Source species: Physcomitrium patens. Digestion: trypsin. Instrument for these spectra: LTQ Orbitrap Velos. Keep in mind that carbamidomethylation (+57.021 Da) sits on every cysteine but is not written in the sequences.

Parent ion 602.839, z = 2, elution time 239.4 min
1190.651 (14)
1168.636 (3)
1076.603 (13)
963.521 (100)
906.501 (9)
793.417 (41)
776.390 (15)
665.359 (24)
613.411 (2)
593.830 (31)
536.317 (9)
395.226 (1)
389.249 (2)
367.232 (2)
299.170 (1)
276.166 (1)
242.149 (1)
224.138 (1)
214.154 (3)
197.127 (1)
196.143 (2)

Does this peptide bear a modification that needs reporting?
No, none.

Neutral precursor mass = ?
Applying (m/z − 1.00728) × 2 yields 1203.663 Da.

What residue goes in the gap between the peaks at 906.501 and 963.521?
It works out to 57.020, which fits glycine (G) (residue mass 57.021).

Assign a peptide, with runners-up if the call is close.
QLGLQEFLTR
Probability: 99%
Close rivals: none

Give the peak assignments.
| m/z | ion |
|---|---|
| 276.166 | y2 |
| 389.249 | y3 |
| 536.317 | y4 |
| 665.359 | y5 |
| 793.417 | y6 |
| 906.501 | y7 |
| 963.521 | y8 |
| 1076.603 | y9 |
| 242.149 | b2 |
| 299.170 | b3 |
| 776.390 | y6-NH3 |
| 224.138 | b2-H2O |
| 395.226 | b4-NH3 |
| 214.154 | a2 |
| 593.830 | parent-H2O^2 |

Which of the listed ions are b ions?
b2 and b3.

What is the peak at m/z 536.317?
m/z 536.317 is identified as y4, representing the last 4 residues (FLTR), charge 1+.

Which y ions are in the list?
y2, y3, y4, y5, y6, y7, y8 and y9.